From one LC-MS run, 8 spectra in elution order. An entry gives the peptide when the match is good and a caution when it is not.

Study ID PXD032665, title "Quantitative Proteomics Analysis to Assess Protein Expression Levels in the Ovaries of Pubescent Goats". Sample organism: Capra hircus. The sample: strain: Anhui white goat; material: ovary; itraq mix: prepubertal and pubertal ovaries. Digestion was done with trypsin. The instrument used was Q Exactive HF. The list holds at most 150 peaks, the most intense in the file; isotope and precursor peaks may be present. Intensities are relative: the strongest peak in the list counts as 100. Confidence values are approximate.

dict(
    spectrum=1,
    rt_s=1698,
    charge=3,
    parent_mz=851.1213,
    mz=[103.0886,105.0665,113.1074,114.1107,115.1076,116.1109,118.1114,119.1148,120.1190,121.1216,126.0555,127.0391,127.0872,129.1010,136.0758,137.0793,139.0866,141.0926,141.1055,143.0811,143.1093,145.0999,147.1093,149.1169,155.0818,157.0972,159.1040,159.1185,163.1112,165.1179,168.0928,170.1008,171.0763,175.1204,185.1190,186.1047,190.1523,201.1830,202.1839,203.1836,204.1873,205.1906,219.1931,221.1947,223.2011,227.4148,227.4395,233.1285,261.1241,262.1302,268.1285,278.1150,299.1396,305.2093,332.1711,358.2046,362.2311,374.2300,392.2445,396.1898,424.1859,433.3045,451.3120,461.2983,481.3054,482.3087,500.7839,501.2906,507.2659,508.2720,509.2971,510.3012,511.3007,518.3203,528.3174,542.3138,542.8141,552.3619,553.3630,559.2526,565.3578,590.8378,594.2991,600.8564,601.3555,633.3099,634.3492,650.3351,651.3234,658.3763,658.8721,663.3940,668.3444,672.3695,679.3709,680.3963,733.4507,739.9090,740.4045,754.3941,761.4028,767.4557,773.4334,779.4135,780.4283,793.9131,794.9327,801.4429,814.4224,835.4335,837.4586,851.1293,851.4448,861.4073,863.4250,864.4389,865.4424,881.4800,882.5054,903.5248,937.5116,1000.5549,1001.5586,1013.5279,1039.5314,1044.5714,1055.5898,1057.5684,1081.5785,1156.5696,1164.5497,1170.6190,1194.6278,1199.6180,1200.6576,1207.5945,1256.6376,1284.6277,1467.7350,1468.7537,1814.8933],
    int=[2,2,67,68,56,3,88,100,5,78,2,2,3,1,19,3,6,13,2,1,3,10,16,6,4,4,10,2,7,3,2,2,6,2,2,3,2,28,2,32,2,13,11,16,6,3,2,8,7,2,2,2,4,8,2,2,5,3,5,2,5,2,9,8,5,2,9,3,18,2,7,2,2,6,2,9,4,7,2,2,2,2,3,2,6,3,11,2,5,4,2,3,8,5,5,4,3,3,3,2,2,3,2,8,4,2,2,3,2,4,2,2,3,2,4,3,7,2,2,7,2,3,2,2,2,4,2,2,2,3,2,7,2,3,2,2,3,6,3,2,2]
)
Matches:
  (+304.21)-SDSGK(+304.21)PYYYNSQTK(+304.21) via the M+1 peak, high, 99%
Calculated mass: 2549.3530 Da; Bonds covered: 12 of 13; Stretches of unproven order: S11-Q12
Assigned peaks: 451.3120: y1; 552.3619: y2; 767.4557: y4; 1044.5714: y6; 1467.7350: y9; 392.2445: b1; 507.2659: b2; 594.2991: b3; 651.3234: b4; 542.3138: b5^2+; 590.8378: b6^2+; 672.3695: b7^2+; 835.4335: b9^2+; 433.3045: y1-H2O; 663.3940: y3-NH3; 1013.5279: y12-H2O^2+; 633.3099: b4-H2O; 136.0758: imm(Y); 305.2093: cleaved tag; 113.1074: tag reporter; 114.1107: tag reporter; 115.1076: tag reporter; 116.1109: tag reporter; 118.1114: tag reporter; 119.1148: tag reporter; 120.1190: tag reporter; 121.1216: tag reporter; 137.0793: imm(Y) M+1; 508.2720: b2 M+1; 542.8141: b5^2+ M+1; 553.3630: y2 M+1

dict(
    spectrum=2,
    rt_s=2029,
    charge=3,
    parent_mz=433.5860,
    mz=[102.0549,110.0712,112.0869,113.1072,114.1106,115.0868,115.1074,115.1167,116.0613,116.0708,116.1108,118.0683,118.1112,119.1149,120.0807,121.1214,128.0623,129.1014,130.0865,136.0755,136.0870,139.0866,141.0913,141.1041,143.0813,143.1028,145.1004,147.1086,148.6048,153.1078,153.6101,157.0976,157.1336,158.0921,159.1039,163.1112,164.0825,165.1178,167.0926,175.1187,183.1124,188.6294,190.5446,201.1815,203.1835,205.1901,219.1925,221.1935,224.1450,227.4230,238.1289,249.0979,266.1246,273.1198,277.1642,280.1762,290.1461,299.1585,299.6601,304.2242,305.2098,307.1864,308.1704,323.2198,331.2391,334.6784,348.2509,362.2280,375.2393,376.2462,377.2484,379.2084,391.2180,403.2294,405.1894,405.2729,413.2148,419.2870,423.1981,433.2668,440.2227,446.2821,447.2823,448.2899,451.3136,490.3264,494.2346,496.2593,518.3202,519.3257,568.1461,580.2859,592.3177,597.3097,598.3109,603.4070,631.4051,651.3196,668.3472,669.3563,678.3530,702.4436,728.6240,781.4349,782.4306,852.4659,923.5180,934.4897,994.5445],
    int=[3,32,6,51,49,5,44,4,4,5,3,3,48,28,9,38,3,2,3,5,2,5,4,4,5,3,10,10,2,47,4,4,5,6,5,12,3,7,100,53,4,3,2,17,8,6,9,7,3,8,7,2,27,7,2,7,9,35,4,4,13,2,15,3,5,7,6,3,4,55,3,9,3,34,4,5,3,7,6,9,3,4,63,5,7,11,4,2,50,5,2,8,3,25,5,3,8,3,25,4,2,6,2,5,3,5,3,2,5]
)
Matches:
  (+304.21)-AAALAH(+57.02)LDR, fairly high, 90%
Calculated mass: 1297.7409 Da; Bonds covered: 8 of 8; Stretches of unproven order: none
Assigned peaks: 175.1187: y1; 290.1461: y2; 403.2294: y3; 597.3097: y4; 299.1585: y4^2+; 668.3472: y5; 334.6784: y5^2+; 781.4349: y6; 391.2180: y6^2+; 852.4659: y7; 376.2462: b1; 447.2823: b2; 518.3202: b3; 631.4051: b4; 702.4436: b5; 158.0921: y1-NH3; 273.1198: y2-NH3; 580.2859: y4-NH3; 651.3196: y5-NH3; 348.2509: a1; 419.2870: a2; 490.3264: a3; 115.0868: internal AA-CO; 143.0813: internal AA; 238.1289: internal AH(+57.02)-CO; 266.1246: internal AH(+57.02); 280.1762: internal H(+57.02)L-CO; 308.1704: internal H(+57.02)L; 379.2084: internal LAH(+57.02); 423.1981: internal H(+57.02)LD; 494.2346: internal AH(+57.02)LD; 110.0712: imm(H); 112.0869: imm(R-NH3); 305.2098: cleaved tag; 113.1072: tag reporter; 114.1106: tag reporter; 115.1074: tag reporter; 115.1167: tag reporter; 116.1108: tag reporter; 118.1112: tag reporter; 119.1149: tag reporter; 121.1214: tag reporter; 299.6601: y4^2+ M+1; 377.2484: b1 M+1; 448.2899: b2 M+1; 519.3257: b3 M+1; 598.3109: y4 M+1; 669.3563: y5 M+1

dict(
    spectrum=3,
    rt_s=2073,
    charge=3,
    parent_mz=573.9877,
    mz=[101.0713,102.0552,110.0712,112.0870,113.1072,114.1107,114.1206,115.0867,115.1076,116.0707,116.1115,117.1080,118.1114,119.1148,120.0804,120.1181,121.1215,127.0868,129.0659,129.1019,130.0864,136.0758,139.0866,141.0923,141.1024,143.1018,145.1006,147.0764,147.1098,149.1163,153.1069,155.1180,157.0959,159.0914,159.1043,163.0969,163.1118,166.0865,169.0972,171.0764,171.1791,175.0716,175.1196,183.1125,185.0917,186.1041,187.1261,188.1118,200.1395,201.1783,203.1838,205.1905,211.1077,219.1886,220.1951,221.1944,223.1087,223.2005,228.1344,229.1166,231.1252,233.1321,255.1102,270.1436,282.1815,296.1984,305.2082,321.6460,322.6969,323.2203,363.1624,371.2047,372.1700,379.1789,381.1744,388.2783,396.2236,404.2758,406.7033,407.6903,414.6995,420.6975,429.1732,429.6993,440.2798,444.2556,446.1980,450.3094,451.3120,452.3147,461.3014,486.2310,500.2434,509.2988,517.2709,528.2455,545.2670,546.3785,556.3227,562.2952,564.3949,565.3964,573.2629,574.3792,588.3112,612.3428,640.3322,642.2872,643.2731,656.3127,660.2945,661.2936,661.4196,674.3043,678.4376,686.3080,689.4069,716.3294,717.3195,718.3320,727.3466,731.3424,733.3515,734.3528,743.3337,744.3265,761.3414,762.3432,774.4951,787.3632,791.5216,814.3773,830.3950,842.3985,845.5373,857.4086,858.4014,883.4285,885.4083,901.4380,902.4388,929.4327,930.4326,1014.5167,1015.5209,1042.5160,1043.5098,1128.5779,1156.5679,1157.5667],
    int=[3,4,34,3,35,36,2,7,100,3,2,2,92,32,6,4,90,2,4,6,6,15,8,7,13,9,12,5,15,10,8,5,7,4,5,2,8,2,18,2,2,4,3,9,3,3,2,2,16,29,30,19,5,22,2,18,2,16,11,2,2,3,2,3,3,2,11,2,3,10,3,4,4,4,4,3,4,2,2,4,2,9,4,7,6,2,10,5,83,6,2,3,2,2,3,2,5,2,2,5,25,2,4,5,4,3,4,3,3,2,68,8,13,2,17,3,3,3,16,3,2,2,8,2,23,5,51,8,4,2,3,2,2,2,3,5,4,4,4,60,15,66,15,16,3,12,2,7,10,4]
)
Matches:
  SSDRVDTPALNLK(+304.21), high, 99%
Calculated mass: 1718.9470 Da; Bonds covered: 10 of 12; Species: Capra hircus; Stretches of unproven order: D3-R4
Assigned peaks: 451.3120: y1; 564.3949: y2; 678.4376: y3; 791.5216: y4; 175.0716: b2; 446.1980: b4; 545.2670: b5; 660.2945: b6; 761.3414: b7; 381.1744: b7^2+; 858.4014: b8; 429.6993: b8^2+; 929.4327: b9; 1042.5160: b10; 1156.5679: b11; 661.4196: y3-NH3; 774.4951: y4-NH3; 845.5373: y5-NH3; 429.1732: b4-NH3; 528.2455: b5-NH3; 642.2872: b6-H2O; 643.2731: b6-NH3; 321.6460: b6-H2O^2+; 743.3337: b7-H2O; 744.3265: b7-NH3; 372.1700: b7-H2O^2+; 420.6975: b8-H2O^2+; 147.0764: a2; 517.2709: a5; 733.3515: a7; 830.3950: a8; 901.4380: a9; 1014.5167: a10; 141.1024: internal PA-CO; 169.0972: internal PA; 200.1395: internal LN-CO; 228.1344: internal LN; 270.1436: internal TPA; 282.1815: internal PAL; 371.2047: internal DRV; 396.2236: internal PALN; 486.2310: internal DRVD; 112.0870: imm(R-NH3); 113.1072: tag reporter; 114.1107: tag reporter; 114.1206: tag reporter; 115.1076: tag reporter; 116.1115: tag reporter; 117.1080: tag reporter; 118.1114: tag reporter; 119.1148: tag reporter; 120.1181: tag reporter; 121.1215: tag reporter; 452.3147: y1 M+1; 565.3964: y2 M+1; 661.2936: b6 M+1; 734.3528: a7 M+1; 762.3432: b7 M+1; 902.4388: a9 M+1; 930.4326: b9 M+1; 1015.5209: a10 M+1; 1157.5667: b11 M+1

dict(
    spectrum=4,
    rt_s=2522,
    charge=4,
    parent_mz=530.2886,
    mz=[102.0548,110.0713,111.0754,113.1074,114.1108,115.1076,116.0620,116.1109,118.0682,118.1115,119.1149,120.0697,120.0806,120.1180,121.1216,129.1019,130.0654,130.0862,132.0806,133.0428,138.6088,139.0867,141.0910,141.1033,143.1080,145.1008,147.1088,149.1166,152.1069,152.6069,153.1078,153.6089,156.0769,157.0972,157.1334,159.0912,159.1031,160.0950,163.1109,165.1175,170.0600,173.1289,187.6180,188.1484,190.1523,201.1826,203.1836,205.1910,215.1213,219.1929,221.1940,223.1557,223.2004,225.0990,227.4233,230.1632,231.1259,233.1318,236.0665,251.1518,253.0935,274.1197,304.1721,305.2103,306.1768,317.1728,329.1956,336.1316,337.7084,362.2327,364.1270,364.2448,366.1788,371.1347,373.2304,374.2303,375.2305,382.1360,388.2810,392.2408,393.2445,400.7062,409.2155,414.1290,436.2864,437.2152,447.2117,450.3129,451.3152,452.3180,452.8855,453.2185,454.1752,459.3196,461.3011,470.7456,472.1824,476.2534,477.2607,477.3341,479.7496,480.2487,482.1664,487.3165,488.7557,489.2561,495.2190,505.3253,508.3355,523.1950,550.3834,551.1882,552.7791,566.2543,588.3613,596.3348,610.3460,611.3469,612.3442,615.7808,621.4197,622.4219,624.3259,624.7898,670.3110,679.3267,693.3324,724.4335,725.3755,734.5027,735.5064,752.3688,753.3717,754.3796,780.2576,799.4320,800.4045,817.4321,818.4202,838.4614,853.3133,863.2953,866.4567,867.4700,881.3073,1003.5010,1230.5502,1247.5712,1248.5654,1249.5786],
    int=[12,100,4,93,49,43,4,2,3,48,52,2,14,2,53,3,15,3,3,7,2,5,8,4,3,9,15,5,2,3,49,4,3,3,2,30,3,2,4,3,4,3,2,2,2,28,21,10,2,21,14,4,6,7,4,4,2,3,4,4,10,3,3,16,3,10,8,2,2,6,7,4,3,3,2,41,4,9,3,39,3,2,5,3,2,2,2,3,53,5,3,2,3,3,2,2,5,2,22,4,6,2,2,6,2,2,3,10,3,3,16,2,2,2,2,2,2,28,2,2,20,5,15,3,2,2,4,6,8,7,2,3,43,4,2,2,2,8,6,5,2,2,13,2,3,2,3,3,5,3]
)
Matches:
  (+304.21)-SLT(-18.01)NDWEDHLAVK(+304.21), medium, 70%
  (+304.21)-SLTND(-18.01)WEDHLAVK(+304.21), very low, 20%
Localization is not certain.
Assigned peaks, assuming the first: 451.3152: y1; 550.3834: y2; 621.4197: y3; 734.5027: y4; 436.2864: y5^2+; 392.2408: b1; 505.3253: b2; 588.3613: b3; 817.4321: b5; 1003.5010: b6; 1247.5712: b8; 487.3165: b2-H2O; 800.4045: b5-NH3; 1230.5502: b8-NH3; 364.2448: a1; 477.3341: a2; 382.1360: internal EDH; 495.2190: internal EDHL; 102.0548: imm(E); 110.0713: imm(H); 159.0912: imm(W); 305.2103: cleaved tag; 113.1074: tag reporter; 114.1108: tag reporter; 115.1076: tag reporter; 116.1109: tag reporter; 118.1115: tag reporter; 119.1149: tag reporter; 120.1180: tag reporter; 121.1216: tag reporter; 111.0754: imm(H) M+1; 160.0950: imm(W) M+1; 393.2445: b1 M+1; 452.3180: y1 M+1; 622.4219: y3 M+1; 735.5064: y4 M+1

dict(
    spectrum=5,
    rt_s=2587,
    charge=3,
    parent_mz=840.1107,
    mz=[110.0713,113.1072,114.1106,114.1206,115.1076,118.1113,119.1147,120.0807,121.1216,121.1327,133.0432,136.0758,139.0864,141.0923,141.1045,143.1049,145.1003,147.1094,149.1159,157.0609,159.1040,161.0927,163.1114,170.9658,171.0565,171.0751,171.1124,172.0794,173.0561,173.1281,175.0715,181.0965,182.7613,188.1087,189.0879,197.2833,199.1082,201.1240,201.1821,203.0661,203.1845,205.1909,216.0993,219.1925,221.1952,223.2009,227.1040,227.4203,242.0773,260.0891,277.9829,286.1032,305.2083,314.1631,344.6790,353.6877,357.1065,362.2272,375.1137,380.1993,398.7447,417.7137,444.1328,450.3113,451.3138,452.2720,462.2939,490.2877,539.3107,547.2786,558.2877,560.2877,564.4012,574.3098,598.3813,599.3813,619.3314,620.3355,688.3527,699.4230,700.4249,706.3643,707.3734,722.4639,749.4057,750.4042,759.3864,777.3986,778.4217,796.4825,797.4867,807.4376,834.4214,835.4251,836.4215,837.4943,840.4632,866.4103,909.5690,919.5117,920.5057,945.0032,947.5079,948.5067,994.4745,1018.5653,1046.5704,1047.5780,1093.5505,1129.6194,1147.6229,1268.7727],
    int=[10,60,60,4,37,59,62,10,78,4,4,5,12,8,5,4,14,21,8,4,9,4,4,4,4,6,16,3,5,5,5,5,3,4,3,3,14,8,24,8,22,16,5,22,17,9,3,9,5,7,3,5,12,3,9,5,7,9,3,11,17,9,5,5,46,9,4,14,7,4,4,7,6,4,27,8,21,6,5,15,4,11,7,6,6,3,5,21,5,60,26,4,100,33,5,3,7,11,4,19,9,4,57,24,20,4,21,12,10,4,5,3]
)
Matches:
  (+304.21)-GQESAGIVTSDGN(+0.98)SIPTFK(+304.21) via the M+1 peak, medium, 80%
  (+304.21)-GQESAGIVTSDGNSIPTFK(+304.21) via the M+2 peak, very low, 10%
The 1 Da shift has two readings: isotope or deamidation.
Assigned peaks, assuming the first: 451.3138: y1; 598.3813: y2; 699.4230: y3; 796.4825: y4; 398.7447: y4^2+; 909.5690: y5; 362.2272: b1; 490.2877: b2; 619.3314: b3; 706.3643: b4; 777.3986: b5; 834.4214: b6; 947.5079: b7; 1046.5704: b8; 1147.6229: b9; 688.3527: b4-H2O; 759.3864: b5-H2O; 1129.6194: b9-H2O; 462.2939: a2; 749.4057: a5; 919.5117: a7; 161.0927: internal TS-CO; 171.0751: internal TS-H2O; 171.1124: internal GI; 173.0561: internal DG; 173.1281: internal VT-CO; 175.0715: internal SD-CO; 181.0965: internal PT-H2O; 189.0879: internal TS; 199.1082: internal PT; 201.1240: internal VT; 203.0661: internal SD; 375.1137: internal SDGN(+0.98); 305.2083: cleaved tag; 113.1072: tag reporter; 114.1106: tag reporter; 114.1206: tag reporter; 115.1076: tag reporter; 118.1113: tag reporter; 119.1147: tag reporter; 121.1216: tag reporter; 599.3813: y2 M+1; 620.3355: b3 M+1; 700.4249: y3 M+1; 707.3734: b4 M+1; 750.4042: a5 M+1; 797.4867: y4 M+1; 835.4251: b6 M+1; 836.4215: b6 M+2; 948.5067: b7 M+1; 1047.5780: b8 M+1

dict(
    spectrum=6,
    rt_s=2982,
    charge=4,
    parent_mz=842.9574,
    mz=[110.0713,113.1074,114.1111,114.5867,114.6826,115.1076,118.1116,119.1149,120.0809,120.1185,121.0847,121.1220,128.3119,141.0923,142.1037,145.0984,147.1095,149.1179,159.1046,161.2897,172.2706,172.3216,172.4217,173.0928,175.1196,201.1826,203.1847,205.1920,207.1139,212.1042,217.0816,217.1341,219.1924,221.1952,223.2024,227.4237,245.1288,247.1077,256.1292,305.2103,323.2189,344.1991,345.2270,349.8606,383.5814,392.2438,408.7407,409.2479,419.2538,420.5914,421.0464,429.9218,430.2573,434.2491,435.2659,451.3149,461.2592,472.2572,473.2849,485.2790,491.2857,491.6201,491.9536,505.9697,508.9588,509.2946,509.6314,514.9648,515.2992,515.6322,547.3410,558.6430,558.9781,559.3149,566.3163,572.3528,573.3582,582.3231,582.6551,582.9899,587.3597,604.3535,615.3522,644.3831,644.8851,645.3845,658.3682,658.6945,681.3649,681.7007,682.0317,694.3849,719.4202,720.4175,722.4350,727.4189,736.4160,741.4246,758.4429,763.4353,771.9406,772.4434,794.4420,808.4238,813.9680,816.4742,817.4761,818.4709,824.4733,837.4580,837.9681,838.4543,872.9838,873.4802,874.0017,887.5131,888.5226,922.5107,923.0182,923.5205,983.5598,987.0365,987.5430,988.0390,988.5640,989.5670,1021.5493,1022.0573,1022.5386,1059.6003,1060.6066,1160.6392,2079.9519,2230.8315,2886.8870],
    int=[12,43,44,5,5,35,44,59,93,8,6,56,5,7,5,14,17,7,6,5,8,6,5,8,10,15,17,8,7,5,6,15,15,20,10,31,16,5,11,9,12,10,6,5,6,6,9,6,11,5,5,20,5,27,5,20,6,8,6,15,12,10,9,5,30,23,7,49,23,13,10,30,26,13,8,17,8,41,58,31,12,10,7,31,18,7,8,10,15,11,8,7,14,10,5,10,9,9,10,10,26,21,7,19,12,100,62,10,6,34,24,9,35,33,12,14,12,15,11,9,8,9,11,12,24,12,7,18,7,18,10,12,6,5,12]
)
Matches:
  (+304.21)-EIGHK(+304.21)NPSAMAVESFTATAPFVQIGR via the M+2 peak, high, 99%
Calculated mass: 3365.8016 Da; Bonds covered: 22 of 25; Species: Capra hircus; Stretches of unproven order: P7-S8, S14-F15, I24-G25
Assigned peaks: 175.1196: y1; 345.2270: y3; 473.2849: y4; 572.3528: y5; 719.4202: y6; 816.4742: y7; 408.7407: y7^2+; 887.5131: y8; 988.5640: y9; 1059.6003: y10; 1160.6392: y11; 434.2491: b1; 547.3410: b2; 604.3535: b3; 741.4246: b4; 587.3597: b5^2+; 644.3831: b6^2+; 429.9218: b6^3+; 736.4160: b8^2+; 491.2857: b8^3+; 771.9406: b9^2+; 514.9648: b9^3+; 837.4580: b10^2+; 558.6430: b10^3+; 872.9838: b11^2+; 582.3231: b11^3+; 922.5107: b12^2+; 615.3522: b12^3+; 987.0365: b13^2+; 658.3682: b13^3+; 727.4189: b8-H2O^2+; 763.4353: b9-NH3^2+; 1021.5493: b14-H2O^2+; 1022.0573: b14-NH3^2+; 145.0984: internal TA-CO; 173.0928: internal TA; 212.1042: internal NP; 217.0816: internal ES; 217.1341: internal PF-CO; 245.1288: internal PF; 256.1292: internal PSA; 344.1991: internal PFV; 472.2572: internal PFVQ; 110.0713: imm(H); 305.2103: cleaved tag; 113.1074: tag reporter; 114.1111: tag reporter; 115.1076: tag reporter; 118.1116: tag reporter; 119.1149: tag reporter; 120.1185: tag reporter; 121.1220: tag reporter; 430.2573: b6^3+ M+1; 491.6201: b8^3+ M+1; 491.9536: b8^3+ M+2; 515.2992: b9^3+ M+1; 515.6322: b9^3+ M+2; 558.9781: b10^3+ M+1; 559.3149: b10^3+ M+2; 573.3582: y5 M+1; 582.6551: b11^3+ M+1; 582.9899: b11^3+ M+2; 644.8851: b6^2+ M+1; 645.3845: b6^2+ M+2; 720.4175: y6 M+1; 772.4434: b9^2+ M+1; 817.4761: y7 M+1; 873.4802: b11^2+ M+1; 888.5226: y8 M+1; 923.0182: b12^2+ M+1; 923.5205: b12^2+ M+2; 987.5430: b13^2+ M+1; 988.0390: b13^2+ M+2; 989.5670: y9 M+1; 1060.6066: y10 M+1

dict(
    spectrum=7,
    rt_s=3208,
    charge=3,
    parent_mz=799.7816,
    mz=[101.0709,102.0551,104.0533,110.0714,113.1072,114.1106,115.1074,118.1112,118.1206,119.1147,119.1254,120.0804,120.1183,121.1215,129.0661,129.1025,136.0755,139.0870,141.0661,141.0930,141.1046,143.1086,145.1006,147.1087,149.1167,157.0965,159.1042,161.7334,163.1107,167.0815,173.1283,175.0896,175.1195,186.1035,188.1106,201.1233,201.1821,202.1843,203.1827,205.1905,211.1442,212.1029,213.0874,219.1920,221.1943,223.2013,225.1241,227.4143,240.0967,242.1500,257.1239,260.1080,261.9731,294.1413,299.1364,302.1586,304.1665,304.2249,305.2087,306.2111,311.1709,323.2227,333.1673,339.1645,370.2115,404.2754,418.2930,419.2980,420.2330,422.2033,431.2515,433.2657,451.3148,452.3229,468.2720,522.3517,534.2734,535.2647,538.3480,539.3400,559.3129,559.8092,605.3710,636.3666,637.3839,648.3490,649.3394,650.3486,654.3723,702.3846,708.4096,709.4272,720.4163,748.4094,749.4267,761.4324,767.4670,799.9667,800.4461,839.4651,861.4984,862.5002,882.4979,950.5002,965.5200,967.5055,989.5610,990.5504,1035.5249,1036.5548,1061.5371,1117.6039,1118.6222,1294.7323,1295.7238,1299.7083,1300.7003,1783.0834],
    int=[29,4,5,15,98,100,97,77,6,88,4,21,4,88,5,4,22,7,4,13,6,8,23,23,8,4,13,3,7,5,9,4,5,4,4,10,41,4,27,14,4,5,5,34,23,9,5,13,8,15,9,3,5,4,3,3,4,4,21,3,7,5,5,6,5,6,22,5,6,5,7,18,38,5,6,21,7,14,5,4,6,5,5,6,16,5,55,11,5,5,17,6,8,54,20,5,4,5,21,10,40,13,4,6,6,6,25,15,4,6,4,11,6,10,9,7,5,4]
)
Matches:
  (+304.21)-QTDVLQQLSIQMAN(+0.98)AK(+304.21), high, 99%
Calculated mass: 2396.3195 Da; Bonds covered: 12 of 15; Stretches of unproven order: T2-D3, L8-I10
Assigned peaks: 451.3148: y1; 522.3517: y2; 637.3839: y3; 708.4096: y4; 839.4651: y5; 420.2330: y5^2+; 967.5055: y6; 433.2657: b1; 649.3394: b3; 748.4094: b4; 861.4984: b5; 989.5610: b6; 1117.6039: b7; 950.5002: y6-NH3; 1299.7083: b9-H2O; 720.4163: a4; 101.0709: imm(Q); 104.0533: imm(M); 305.2087: cleaved tag; 113.1072: tag reporter; 114.1106: tag reporter; 115.1074: tag reporter; 118.1112: tag reporter; 118.1206: tag reporter; 119.1147: tag reporter; 120.1183: tag reporter; 121.1215: tag reporter; 306.2111: cleaved tag M+1; 650.3486: b3 M+1; 862.5002: b5 M+1; 1300.7003: b9-H2O M+1

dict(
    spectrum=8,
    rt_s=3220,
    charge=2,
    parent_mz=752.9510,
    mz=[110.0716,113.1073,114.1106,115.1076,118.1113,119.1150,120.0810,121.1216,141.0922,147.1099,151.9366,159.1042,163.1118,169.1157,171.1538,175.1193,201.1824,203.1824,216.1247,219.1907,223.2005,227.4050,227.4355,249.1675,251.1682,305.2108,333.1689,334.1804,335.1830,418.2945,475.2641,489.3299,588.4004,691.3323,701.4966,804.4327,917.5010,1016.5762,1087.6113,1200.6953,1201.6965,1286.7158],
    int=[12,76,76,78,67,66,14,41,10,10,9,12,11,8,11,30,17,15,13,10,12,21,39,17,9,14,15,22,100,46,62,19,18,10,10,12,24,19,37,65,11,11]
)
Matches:
  (+304.21)-LAVLITN(+0.98)SNVR, high, 99%
Calculated mass: 1503.8927 Da; Bonds covered: 7 of 10; Species: Capra hircus; Stretches of unproven order: T6-N7, S8-V10
Assigned peaks: 175.1193: y1; 475.2641: y4; 691.3323: y6; 804.4327: y7; 917.5010: y8; 1016.5762: y9; 1087.6113: y10; 418.2945: b1; 489.3299: b2; 588.4004: b3; 701.4966: b4; 305.2108: cleaved tag; 113.1073: tag reporter; 114.1106: tag reporter; 115.1076: tag reporter; 118.1113: tag reporter; 119.1150: tag reporter; 121.1216: tag reporter